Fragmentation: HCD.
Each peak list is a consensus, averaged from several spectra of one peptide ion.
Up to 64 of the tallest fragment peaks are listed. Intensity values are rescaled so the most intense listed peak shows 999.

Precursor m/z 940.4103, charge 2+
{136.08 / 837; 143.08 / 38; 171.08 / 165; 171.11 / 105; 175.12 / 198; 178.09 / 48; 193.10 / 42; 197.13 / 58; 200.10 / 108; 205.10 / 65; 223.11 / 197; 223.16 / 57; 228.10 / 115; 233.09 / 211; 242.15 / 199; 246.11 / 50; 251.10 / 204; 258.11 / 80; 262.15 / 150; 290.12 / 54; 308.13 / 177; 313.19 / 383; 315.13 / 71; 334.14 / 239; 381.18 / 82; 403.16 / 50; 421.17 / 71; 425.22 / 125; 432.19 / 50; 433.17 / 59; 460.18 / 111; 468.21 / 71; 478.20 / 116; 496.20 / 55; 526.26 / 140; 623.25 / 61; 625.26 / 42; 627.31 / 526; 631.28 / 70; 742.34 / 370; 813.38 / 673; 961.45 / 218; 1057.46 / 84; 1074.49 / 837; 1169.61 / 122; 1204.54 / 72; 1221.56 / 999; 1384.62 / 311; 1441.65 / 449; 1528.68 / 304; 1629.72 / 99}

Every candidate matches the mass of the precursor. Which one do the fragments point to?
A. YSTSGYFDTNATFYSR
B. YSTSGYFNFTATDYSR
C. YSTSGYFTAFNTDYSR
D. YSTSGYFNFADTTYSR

YSTSGYFNFADTTYSR, listed as D.

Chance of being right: 0.99
Peak identities: 136.08 is Imm-Y | 175.12 is y1 | 223.11 is a2 | 228.10 is internal-TSG-H2O | 233.09 is b2-H2O | 246.11 is internal-TSG | 251.10 is b2 | 262.15 is y2 | 290.12 is internal-SGY-H2O | 308.13 is internal-SGY | 334.14 is b3-H2O | 421.17 is b4-H2O | 425.22 is y3 | 468.21 is a5 | 478.20 is b5-H2O | 496.20 is b5 | 526.26 is y4 | 627.31 is y5 | 742.34 is y6 | 813.38 is y7 | 1057.46 is y9-NH3 | 1074.49 is y9 | 1204.54 is y10-NH3 | 1221.56 is y10 | 1384.62 is y11 | 1441.65 is y12 | 1528.68 is y13 | 1629.72 is y14